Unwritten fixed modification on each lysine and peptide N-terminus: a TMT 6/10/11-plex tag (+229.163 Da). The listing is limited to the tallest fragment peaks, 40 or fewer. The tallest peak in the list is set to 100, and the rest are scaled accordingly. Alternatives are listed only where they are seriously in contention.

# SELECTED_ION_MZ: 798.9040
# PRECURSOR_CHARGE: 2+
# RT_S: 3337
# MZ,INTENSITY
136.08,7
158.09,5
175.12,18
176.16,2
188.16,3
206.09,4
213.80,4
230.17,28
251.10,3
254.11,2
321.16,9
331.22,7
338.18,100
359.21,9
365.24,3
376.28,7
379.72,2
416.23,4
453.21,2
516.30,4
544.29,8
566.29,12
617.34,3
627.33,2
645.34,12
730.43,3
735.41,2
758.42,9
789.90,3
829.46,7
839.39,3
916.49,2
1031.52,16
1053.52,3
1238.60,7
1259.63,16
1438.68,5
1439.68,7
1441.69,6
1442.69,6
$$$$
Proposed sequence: EGQTLASDIDYR - almost certain, 99%
Mods: only the fixed ones
Calculated mass: 1595.7994 Da
Precursor mass error: -3.7 ppm
Intensity explained: 84%
Bonds covered: 11 of 11
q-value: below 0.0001
Source protein: Nebulin (NEB, F6U1P4)
Species: Equus caballus
Measured neutral mass: 1595.793 Da
Order taken from the database: none
Peak labels: 136.08 Imm-Y; 158.09 y1-NH3; 175.12 y1; 230.17 tag ion; 321.16 y2-NH3; 331.22 a1; 338.18 y2; 359.21 b1; 416.23 b2; 453.21 y3; 516.30 a3; 544.29 b3; 566.29 y4; 617.34 a4; 627.33 b4-H2O; 645.34 b4; 730.43 a5; 758.42 b5; 789.90 prec-H2O 2+; 829.46 b6; 839.39 y7; 916.49 b7; 1031.52 b8; 1053.52 y9; 1238.60 y11; 1259.63 b10

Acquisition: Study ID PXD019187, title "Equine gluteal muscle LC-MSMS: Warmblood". Origin (species): Equus caballus. Recorded for this sample: strain: Warmblood; material: gluteus medius muscle; mixed groups: myofibrillar myopathy and control horses in one TMT10 set; extract: RIPA buffer protein extract, tryptic peptides. Proteins were proteolysed with trypsin. MS used: Q Exactive HF.